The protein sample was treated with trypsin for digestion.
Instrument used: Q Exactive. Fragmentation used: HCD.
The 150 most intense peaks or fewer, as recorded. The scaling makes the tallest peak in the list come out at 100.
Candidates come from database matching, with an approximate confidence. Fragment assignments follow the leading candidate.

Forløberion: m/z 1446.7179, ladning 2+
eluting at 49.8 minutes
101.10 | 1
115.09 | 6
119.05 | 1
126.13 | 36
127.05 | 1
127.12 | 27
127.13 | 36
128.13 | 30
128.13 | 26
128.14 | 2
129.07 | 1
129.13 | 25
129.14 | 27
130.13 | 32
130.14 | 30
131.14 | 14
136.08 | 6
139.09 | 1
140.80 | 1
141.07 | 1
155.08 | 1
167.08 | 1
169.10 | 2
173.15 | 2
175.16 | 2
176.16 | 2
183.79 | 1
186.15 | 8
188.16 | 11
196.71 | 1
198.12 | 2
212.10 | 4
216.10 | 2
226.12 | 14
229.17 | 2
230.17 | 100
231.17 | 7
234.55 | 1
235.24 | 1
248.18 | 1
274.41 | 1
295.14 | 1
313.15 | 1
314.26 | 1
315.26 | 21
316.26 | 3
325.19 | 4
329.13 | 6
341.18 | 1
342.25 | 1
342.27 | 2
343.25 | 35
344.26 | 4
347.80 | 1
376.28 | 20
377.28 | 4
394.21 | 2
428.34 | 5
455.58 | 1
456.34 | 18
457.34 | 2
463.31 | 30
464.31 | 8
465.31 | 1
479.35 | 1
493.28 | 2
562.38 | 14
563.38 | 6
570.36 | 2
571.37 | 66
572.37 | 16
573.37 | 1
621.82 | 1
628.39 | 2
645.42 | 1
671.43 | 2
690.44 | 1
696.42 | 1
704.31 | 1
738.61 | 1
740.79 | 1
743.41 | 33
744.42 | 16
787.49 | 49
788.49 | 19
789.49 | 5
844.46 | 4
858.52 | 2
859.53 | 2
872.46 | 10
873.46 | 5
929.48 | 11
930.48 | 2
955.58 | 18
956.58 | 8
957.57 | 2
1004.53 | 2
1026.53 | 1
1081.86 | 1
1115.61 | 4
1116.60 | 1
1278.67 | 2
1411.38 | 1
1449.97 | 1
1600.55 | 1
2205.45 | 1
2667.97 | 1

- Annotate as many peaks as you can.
  230.17: whole tag, 571.37: b3, 787.49: y5, 126.13: tag reporter, 127.13: tag reporter, 343.25: b1, 743.41: b5, 130.13: tag reporter, 128.13: tag reporter, 130.14: tag reporter, 463.31: y2, 129.14: tag reporter, 127.12: tag reporter, 128.13: tag reporter, 129.13: tag reporter, 315.26: a1, 376.28: y1, 788.49: y5 iso1, 955.58: y7, 456.34: b2, 744.42: b5 iso1, 572.37: b3 iso1, 131.14: tag reporter, 226.12: int. PQ, 562.38: y3, 929.48: b7, 872.46: b6, 464.31: y2 iso1, 956.58: y7 iso1, 231.17: whole tag iso1, 136.08: immonium Y, 329.13: int. C(+57.02)PA, 563.38: y3 iso1, 789.49: y5 iso2, 428.34: a2, 873.46: b6 iso1, 377.28: y1 iso1, 344.26: b1 iso1, 325.19: int. PQV, 844.46: a6, 212.10: int. PN, 1115.61: y8, 316.26: a1 iso1, 628.39: b4, 930.48: b7 iso1, 216.10: int. NT, 394.21: int. PAPQ, 1278.67: y9, 858.52: y6, 198.12: int. PQ-CO, 493.28: int. PAPQV, 169.10: int. PA, 859.53: y6 iso1, 128.14: tag reporter, 457.34: b2 iso1, 690.44: y4, 1026.53: b8, 465.31: y2 iso2, 295.14: int. PNT-H2O, 573.37: b3 iso2, 155.08: int. GP, 313.15: int. PNT, 129.07: int. GA

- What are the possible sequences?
  - (+229.16)-LLDGDEGPNTGGMGAYC(+57.02)PAPQVSK(+229.16) (99%)

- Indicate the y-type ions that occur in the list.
  y1, y2, y3, y4, y5, y6, y7, y8 and y9.

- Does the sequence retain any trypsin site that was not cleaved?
  No site was missed.

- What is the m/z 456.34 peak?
  The ion b2 gives the peak at m/z 456.34; it corresponds to the first 2 residues (LL), charge 1+.